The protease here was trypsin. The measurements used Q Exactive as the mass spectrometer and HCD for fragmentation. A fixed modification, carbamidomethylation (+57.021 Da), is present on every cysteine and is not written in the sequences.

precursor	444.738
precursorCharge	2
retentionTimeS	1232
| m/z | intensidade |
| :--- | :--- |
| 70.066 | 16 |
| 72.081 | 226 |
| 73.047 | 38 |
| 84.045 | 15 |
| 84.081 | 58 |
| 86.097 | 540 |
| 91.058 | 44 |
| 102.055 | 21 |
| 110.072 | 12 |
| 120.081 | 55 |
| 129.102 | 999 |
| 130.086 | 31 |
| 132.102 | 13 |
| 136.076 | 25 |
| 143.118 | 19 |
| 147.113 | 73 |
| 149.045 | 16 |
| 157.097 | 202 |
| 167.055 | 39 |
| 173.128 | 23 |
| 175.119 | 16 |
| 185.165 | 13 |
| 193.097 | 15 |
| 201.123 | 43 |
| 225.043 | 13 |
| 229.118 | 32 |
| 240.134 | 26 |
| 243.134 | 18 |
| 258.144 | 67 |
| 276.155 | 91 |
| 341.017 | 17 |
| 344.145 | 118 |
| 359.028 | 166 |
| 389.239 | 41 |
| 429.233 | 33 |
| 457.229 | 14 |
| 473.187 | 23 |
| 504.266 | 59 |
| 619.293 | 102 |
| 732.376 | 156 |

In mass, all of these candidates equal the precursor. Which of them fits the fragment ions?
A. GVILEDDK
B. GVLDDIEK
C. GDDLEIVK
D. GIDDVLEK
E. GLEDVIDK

B
Matches among the b and y ions: 4 for A, 7 for B, 1 for C, 3 for D and 1 for E.

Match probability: 99%
Peak identities:
| m/z | ion |
|---|---|
| 129.102 | a2 |
| 86.097 | imm L/I |
| 72.081 | imm V |
| 157.097 | b2 |
| 732.376 | y6 |
| 344.145 | internal LDD |
| 619.293 | y5 |
| 276.155 | y2 |
| 147.113 | y1 |
| 258.144 | y2-H2O |
| 504.266 | y4 |
| 84.081 | imm K-NH3 |
| 201.123 | internal LD-CO |
| 389.239 | y3 |
| 229.118 | internal LD |
| 130.086 | y1-NH3 |
| 473.187 | internal DDIE |
| 102.055 | imm E |
| 243.134 | internal IE |
| 84.045 | imm E-H2O |
| 457.229 | internal LDDI |